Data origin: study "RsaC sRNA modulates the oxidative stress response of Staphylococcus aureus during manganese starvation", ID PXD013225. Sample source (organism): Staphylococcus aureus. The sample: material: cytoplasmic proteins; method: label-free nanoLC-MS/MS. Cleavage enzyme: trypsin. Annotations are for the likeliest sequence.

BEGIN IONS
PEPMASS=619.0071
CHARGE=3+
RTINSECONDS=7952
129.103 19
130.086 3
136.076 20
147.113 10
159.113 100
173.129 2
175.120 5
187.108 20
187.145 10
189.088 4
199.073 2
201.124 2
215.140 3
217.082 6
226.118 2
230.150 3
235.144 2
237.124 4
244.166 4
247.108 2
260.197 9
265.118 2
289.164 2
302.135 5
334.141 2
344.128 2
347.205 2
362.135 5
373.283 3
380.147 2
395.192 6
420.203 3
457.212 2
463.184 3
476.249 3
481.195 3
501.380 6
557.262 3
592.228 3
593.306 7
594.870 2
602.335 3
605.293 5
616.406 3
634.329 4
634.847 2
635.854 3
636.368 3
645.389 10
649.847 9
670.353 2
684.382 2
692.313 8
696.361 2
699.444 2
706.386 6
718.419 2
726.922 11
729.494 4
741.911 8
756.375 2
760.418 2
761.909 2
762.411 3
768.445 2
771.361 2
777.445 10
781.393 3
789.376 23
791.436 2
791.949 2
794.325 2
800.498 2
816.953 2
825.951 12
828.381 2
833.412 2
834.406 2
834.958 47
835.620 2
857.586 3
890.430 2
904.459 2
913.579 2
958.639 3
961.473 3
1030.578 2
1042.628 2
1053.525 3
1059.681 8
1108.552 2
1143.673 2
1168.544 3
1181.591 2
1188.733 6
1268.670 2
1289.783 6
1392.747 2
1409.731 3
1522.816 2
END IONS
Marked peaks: 147.113 -> y(1); 260.197 -> y(2); 373.283 -> y(3); 187.145 -> y(3)++; 501.380 -> y(4); 616.406 -> y(5); 729.494 -> y(6); 857.586 -> y(7); 958.639 -> y(8); 1059.681 -> y(9); 1188.733 -> y(10); 594.870 -> y(10)++; 1289.783 -> y(11); 645.389 -> y(11)++; 726.922 -> y(12)++; 777.445 -> y(13)++; 834.958 -> y(14)++; 187.108 -> b(2); 302.135 -> b(3); 129.103 -> y(1)-H2O; 130.086 -> y(1)-NH3; 768.445 -> y(13)-H2O++; 825.951 -> y(14)-H2O++; 159.113 -> a(2); 189.088 -> int(DT-CO); 199.073 -> int(DT-H2O); 217.082 -> int(DT); 230.150 -> int(TK); 237.124 -> int(TY-CO); 247.108 -> int(TY-H2O); 265.118 -> int(TY); 362.135 -> int(DTY-H2O); 380.147 -> int(DTY); 481.195 -> int(DTYT); 136.076 -> Y immonium
Putative peptide: SVDTYTETTKIDKLLK (firm, 99%)
PTMs: none
Precursor mass error: +0.5 ppm
Intensity explained: 65%
Residues whose order the peaks leave open: S1-V2